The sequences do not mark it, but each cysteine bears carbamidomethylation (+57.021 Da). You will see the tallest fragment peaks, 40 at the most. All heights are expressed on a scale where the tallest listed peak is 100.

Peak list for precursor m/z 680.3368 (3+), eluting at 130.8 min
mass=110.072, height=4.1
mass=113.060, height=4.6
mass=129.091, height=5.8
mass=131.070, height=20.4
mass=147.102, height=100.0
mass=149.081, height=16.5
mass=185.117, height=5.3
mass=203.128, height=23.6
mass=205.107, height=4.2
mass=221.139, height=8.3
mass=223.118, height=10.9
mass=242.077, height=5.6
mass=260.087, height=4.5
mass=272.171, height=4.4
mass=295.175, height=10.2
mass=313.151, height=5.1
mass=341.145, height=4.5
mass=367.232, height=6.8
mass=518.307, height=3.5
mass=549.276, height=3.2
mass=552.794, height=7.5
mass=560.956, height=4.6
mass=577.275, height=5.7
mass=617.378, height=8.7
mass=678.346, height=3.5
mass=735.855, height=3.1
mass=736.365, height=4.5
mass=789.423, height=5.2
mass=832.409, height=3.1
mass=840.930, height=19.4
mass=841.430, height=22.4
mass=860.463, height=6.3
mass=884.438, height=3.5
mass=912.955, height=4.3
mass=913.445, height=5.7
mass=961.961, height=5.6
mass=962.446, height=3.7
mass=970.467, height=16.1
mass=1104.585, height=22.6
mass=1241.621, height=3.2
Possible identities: {"VN(+0.98)GSPIDNHPFAGDVVFPR": "98%"}
Modifications: deamidation on N2
Calculated monoisotopic mass: 2037.9908 Da
Matched intensity: 39%
Backbone bonds with an ion: 11 of 18
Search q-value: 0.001
Residues the ladder does not order: G3-S4, P5-I6, N8-H9, P10-F11, G13-D14, V16-F17, P18-R19
Interpreted peaks:
110.072,Imm-H
242.077,int N(+0.98)GS-H2O
260.087,int N(+0.98)GS
272.171,y2
341.145,b4-H2O
518.307,y4
552.794,y10^2+
577.275,int PIDNH
617.378,y5
678.346,y12^2+
735.855,y13^2+
789.423,y7
832.409,y15-NH3^2+
840.930,y15^2+
841.430,y15^2+ isotope
860.463,y8
912.955,y17^2+
961.961,y18-NH3^2+
970.467,y18^2+
1104.585,y10

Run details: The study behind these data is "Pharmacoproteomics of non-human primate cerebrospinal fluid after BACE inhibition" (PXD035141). Sample species: Macaca mulatta. CSF (50 µL) digested with LysC and trypsin by FASP, desalted on C18 STAGE tips. 1 µg peptides on EASY-nLC 1000, 50 cm C18 column, 270 min gradient, Q Exactive, top 10 fragmentation, label-free quantification. Sample conditions: material: cerebrospinal fluid. Protein cleavage by trypsin. Fragmentation by HCD; spectra measured on Q Exactive.